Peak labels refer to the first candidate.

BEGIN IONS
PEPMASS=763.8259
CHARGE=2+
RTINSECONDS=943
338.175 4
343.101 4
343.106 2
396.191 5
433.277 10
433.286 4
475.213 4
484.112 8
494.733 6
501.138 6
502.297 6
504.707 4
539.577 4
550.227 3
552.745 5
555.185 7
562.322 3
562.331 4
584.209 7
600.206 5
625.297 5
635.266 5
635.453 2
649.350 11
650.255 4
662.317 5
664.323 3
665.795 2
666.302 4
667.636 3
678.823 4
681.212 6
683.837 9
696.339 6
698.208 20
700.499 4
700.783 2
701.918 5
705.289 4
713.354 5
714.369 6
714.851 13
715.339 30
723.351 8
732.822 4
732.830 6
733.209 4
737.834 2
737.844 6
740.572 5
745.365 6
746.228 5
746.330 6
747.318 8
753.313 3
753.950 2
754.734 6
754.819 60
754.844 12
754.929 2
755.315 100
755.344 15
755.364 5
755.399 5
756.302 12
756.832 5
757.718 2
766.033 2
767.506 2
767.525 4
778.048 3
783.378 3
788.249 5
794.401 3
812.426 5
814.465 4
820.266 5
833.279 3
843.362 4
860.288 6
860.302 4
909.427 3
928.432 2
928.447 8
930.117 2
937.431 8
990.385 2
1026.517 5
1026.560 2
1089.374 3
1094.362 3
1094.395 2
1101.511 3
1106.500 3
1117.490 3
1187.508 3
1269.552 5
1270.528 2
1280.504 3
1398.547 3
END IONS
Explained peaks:
y4	433.277
y5	562.322
y6	649.350
y7	812.426
y9	1026.517
y10	1269.552
y10++	635.266
b3	501.138
b4	600.206
b8	1094.362
y7-H2O	794.401
y8-H2O	909.427
b3-NH3	484.112
b5-NH3	698.208
b6-H2O	860.288
p-H2O++	754.819
p-NH3++	755.315
What it could be:
#1 QEY(+79.97)VDYSESAKK (confidence 99%)
Modifications: phosphorylation on Y3
Precursor mass error: +2.3 ppm
Share of listed intensity explained: 39%
Bonds covered: 7 of 11
Taxon: Homo sapiens
Observed mass: 1525.637 Da

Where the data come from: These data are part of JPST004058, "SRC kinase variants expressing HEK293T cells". Sampled organism(s): Homo sapiens. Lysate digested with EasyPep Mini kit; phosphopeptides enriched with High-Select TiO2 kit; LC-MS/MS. Recorded for this sample: strain: HEK293T; material: cell lysate; extract: TiO2 phosphopeptide enrichment. Proteins were subjected to digestion with trypsin.